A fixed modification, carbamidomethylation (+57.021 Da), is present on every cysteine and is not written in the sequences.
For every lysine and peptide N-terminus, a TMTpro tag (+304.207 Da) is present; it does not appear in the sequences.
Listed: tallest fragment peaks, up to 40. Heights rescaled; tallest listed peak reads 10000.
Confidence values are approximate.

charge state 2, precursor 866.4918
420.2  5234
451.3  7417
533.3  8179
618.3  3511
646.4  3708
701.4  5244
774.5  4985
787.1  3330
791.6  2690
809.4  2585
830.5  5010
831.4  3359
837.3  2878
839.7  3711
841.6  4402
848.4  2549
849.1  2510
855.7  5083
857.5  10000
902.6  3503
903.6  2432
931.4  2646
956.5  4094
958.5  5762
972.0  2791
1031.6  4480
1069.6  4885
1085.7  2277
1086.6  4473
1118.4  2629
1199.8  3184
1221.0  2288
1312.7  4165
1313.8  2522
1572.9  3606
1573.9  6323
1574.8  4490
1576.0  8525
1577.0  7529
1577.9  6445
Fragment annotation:
  451.3 y1
  701.4 y3
  830.5 y4
  958.5 y6
  1086.6 y7
  1199.8 y8
  1312.7 y9
  420.2 b1
  533.3 b2
  646.4 b3
  774.5 b4
  902.6 b6
  1031.6 b7
  1118.4 b8
  618.3 a3
  857.5 precursor-H2O++
  903.6 b6 isotope
  1313.8 y9 isotope
Top hit: DLIQGAESYK
ID confidence: 99%
Molecular formula: C65[13C]14H128N14[15N]4O24
Calculated monoisotopic mass: 1730.9700 Da
Precursor mass error: -0.5 ppm
Backbone bonds with an ion: 8 of 9
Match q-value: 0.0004
From protein: GRIP and coiled-coil domain-containing protein 2 (GCC2, Q8IWJ2)
Taxon: Homo sapiens
Observed mass: 1730.969 Da
Order taken from the database: G5-A6

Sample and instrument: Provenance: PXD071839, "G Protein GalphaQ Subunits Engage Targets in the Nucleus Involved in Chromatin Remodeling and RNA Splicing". Derived from Homo sapiens. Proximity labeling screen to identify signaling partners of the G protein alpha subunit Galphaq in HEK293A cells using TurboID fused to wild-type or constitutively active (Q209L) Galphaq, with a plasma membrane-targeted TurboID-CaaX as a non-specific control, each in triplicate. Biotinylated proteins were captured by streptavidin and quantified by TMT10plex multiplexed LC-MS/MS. Experimental condition: strain: HEK293A; material: cells; extract: streptavidin pulldown of biotinylated proteins; multiplexed conditions: Galphaq(Q209L)-TurboID, Galphaq(wild type)-TurboID, TurboID-CaaX control. The enzyme used for digestion was trypsin. Instrument used: Orbitrap Fusion. Fragmentation used: CID. Fragment tolerance: 0.5 m/z.